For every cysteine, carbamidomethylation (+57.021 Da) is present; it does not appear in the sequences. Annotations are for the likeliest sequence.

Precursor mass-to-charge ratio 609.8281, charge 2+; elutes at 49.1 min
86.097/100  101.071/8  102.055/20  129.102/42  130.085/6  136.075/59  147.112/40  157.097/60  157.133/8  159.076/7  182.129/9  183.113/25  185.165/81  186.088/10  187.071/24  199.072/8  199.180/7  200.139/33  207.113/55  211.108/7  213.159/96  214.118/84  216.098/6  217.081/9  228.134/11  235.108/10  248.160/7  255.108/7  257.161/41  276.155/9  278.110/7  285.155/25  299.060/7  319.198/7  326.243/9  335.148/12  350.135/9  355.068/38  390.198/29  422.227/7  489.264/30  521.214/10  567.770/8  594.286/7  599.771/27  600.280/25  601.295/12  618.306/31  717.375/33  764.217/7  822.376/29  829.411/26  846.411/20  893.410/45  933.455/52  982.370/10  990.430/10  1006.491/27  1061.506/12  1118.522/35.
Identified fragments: 147.112 -> y1 | 248.160 -> y2 | 319.198 -> y3 | 594.286 -> y6 | 822.376 -> y8 | 893.410 -> y9 | 1006.491 -> y10 | 213.159 -> b2 | 326.243 -> b3 | 829.411 -> b8 | 129.102 -> y1-H2O | 130.085 -> y1-NH3 | 185.165 -> a2 | 86.097 -> imm. L/I
Best hit: VLIANNGM[Oxidation]AATK
Confidence: 99%
Precursor mass error: -1.8 ppm | Matched intensity: 35% | Bond coverage: 8 of 11 | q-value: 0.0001 | Observed mass: 1217.642 Da
Apparently also in the isolation window: VGGASEVEVNEK (2+, m/z 609.30): 157.097 -> b2 | 214.118 -> b3 | 276.155 -> y2 | 285.155 -> b4 | 390.198 -> y3 | 489.264 -> y4 | 618.306 -> y5 | 717.375 -> y6 | 933.455 -> y8 | 1061.506 -> y10 | 1118.522 -> y11

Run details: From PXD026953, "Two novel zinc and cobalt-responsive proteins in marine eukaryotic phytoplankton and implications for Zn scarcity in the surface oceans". Conditions of this sample: organism: Thalassiosira pseudonana; strain: CCMP1335; material: whole cells; treatment: zinc added (no cobalt); time: log phase; medium: EDTA-buffered trace metal seawater medium. The peptides result from digestion with trypsin. MS instrument: Q Exactive.